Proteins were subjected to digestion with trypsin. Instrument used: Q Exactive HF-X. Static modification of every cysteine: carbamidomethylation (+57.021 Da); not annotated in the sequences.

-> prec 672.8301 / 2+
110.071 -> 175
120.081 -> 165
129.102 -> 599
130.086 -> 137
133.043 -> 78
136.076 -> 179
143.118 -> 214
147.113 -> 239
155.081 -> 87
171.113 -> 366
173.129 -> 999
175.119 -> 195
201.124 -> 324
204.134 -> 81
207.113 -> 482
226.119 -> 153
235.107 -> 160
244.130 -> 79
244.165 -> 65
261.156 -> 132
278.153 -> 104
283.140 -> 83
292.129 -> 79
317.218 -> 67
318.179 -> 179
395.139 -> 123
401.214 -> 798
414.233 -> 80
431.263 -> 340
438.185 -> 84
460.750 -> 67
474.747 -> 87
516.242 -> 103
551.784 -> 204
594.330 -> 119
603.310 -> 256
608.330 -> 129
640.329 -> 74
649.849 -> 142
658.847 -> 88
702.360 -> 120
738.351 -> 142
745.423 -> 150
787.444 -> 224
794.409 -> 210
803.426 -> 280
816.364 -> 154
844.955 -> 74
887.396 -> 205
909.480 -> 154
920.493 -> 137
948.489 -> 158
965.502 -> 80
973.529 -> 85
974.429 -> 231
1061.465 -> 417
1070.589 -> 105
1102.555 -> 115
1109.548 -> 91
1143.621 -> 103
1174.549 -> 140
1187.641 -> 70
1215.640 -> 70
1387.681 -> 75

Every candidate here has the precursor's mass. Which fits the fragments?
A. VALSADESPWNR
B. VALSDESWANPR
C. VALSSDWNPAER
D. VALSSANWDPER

Candidate D: VALSSANWDPER.

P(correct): 99%
Ion assignments:
143.118: a2
171.113: b2
175.119: y1
401.214: y3
516.242: y4
816.364: y6
887.396: y7
974.429: y8
1061.465: y9
1174.549: y10
Likely co-fragmented peptide: SLEDHRPLPGITVGDIGNK [z=3] - y1 147.113, b2 201.124, y2 261.156, y3 318.179, y4 431.263, y6 603.310, b6 738.351, y8 803.426, b8 948.489, y10 973.529, y11 1070.589